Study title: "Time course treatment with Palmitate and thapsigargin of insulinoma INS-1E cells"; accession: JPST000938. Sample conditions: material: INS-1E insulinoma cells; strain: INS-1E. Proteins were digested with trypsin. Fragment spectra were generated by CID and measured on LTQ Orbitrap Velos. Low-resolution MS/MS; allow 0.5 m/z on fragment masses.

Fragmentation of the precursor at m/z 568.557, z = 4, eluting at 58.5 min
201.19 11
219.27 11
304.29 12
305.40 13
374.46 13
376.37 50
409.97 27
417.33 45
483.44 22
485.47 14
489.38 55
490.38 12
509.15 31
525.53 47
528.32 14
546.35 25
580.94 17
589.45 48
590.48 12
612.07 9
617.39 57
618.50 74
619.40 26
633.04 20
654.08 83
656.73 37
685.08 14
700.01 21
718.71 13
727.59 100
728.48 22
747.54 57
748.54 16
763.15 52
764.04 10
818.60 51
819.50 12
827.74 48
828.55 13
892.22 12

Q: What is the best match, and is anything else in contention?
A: [iTRAQ8plex]-ALEEAM[Oxidation]EQK[iTRAQ8plex]AELER 99%

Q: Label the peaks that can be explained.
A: 304.29 y2, 374.46 b4^2, 376.37 b1, 409.97 b5^2, 417.33 y3, 483.44 b6^2, 485.47 y9^3, 489.38 b2, 490.38 b2+i, 509.15 y10^3, 525.53 y6^2, 528.32 y4-18, 546.35 y4, 589.45 y7^2, 612.07 b8^2, 617.39 y5, 618.50 b3, 619.40 b3+i, 633.04 y13^3, 654.08 y8^2, 727.59 y9^2, 747.54 b4, 748.54 b4+i, 763.15 y10^2, 818.60 b5, 819.50 b5+i, 827.74 y11^2, 892.22 y12^2

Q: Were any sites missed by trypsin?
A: The peptide has 1, after K9.

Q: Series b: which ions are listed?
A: b1, b2, b3, b4, b5, b6 and b8.

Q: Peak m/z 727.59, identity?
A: The annotation at m/z 727.59 is y9^2, which stands for the last 9 residues (MEQKAELER), charge 2+.